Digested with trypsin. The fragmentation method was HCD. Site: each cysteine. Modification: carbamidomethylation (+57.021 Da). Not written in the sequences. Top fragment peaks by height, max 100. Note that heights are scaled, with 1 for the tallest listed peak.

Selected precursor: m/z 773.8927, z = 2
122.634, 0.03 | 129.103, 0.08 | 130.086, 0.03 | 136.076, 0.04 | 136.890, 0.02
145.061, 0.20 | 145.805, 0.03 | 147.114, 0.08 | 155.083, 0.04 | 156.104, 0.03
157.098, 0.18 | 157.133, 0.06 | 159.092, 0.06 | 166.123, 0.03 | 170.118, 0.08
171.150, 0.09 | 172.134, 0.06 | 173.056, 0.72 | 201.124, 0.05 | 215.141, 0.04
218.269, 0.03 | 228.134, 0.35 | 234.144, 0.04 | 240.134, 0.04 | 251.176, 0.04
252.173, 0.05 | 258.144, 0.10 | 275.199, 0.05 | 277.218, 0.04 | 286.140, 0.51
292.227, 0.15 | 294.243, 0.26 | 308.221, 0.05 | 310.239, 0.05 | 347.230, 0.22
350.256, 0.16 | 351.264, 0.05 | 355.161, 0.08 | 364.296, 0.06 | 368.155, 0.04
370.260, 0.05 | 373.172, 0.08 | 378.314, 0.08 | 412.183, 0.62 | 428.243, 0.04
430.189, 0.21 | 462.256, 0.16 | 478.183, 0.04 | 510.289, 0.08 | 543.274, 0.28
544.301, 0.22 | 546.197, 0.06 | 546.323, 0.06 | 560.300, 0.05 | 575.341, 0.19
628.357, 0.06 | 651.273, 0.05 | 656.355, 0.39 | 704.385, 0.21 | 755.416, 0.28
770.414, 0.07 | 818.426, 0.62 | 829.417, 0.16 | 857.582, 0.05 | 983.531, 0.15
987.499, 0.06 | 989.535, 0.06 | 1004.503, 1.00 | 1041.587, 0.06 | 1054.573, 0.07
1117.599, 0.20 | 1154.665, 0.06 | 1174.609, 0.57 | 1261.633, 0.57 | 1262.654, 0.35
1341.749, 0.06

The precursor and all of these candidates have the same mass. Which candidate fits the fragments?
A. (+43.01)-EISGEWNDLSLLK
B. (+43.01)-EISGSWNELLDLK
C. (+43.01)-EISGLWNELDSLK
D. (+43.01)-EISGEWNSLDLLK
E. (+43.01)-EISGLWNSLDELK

C; (+43.01)-EISGLWNELDSLK. b and y ion matches: 8 for A, 8 for B, 15 for C, 8 for D and 12 for E.

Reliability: almost certain
Marked peaks: 147.11 -> y1; 347.23 -> y3; 462.26 -> y4; 575.34 -> y5; 704.39 -> y6; 818.43 -> y7; 1004.50 -> y8; 1117.60 -> y9; 1174.61 -> y10; 1261.63 -> y11; 173.06 -> b1; 286.14 -> b2; 373.17 -> b3; 430.19 -> b4; 543.27 -> b5; 129.10 -> y1-H2O; 130.09 -> y1-NH3; 355.16 -> b3-H2O; 412.18 -> b4-H2O; 145.06 -> a1; 258.14 -> a2; 201.12 -> int(IS); 159.09 -> immonium W